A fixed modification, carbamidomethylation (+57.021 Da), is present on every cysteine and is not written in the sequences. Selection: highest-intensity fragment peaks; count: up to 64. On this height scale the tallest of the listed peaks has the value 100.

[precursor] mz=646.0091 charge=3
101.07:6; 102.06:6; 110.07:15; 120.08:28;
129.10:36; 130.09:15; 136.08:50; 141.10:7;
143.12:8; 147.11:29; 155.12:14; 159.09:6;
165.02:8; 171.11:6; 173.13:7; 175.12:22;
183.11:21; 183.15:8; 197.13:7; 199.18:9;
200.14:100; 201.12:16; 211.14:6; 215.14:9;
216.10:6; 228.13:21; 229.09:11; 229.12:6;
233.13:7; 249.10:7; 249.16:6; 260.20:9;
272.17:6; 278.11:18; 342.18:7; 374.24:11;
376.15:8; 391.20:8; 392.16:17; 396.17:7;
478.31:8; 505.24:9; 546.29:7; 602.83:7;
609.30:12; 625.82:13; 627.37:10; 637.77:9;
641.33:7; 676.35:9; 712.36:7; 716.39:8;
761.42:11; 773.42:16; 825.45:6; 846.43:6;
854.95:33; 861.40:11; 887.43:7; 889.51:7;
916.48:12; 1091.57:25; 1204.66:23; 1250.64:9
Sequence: NLYNNILSDKNSSVNLK (prob. 0.99)
Molecular formula: C83H138N24O29 | Backbone bonds with an ion: 10 of 16 | Source protein: Nipped-B-like protein (NIPBL, Q6KC79) | Residues: 2214-2230 | Taxon: Homo sapiens | Order not shown by the fragments: N1-L2, N5-I6, S8-D9, N11-V14
Annotated peaks:
101.07:6 = none; 102.06:6 = none; 110.07:15 = none; 120.08:28 = none;
129.10:36 = y1-H2O; 130.09:15 = y1-NH3; 136.08:50 = Imm-Y; 141.10:7 = none;
143.12:8 = none; 147.11:29 = y1; 155.12:14 = none; 159.09:6 = none;
165.02:8 = none; 171.11:6 = none; 173.13:7 = internal LS-CO; 175.12:22 = none;
183.11:21 = internal LS-H2O; 183.15:8 = none; 197.13:7 = none; 199.18:9 = none;
200.14:100 = a2; 201.12:16 = internal LS; 211.14:6 = none; 215.14:9 = none;
216.10:6 = none; 228.13:21 = b2; 229.09:11 = internal NN; 229.12:6 = none;
233.13:7 = none; 249.10:7 = none; 249.16:6 = none; 260.20:9 = y2;
272.17:6 = none; 278.11:18 = internal YN; 342.18:7 = internal NNI; 374.24:11 = y3;
376.15:8 = none; 391.20:8 = b3; 392.16:17 = internal YNN; 396.17:7 = none;
478.31:8 = none; 505.24:9 = b4; 546.29:7 = y10++; 602.83:7 = y11++;
609.30:12 = none; 625.82:13 = none; 627.37:10 = none; 637.77:9 = none;
641.33:7 = none; 676.35:9 = none; 712.36:7 = none; 716.39:8 = y13++;
761.42:11 = y7; 773.42:16 = y14++; 825.45:6 = none; 846.43:6 = y15-NH3++;
854.95:33 = y15++; 861.40:11 = none; 887.43:7 = none; 889.51:7 = y8;
916.48:12 = none; 1091.57:25 = y10; 1204.66:23 = y11; 1250.64:9 = none

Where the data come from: Origin (species): Homo sapiens. Sample conditions: material: bladder tissue; method: LC-MS/MS, Q Exactive HF. Digestion protease: trypsin. Fragmented by HCD.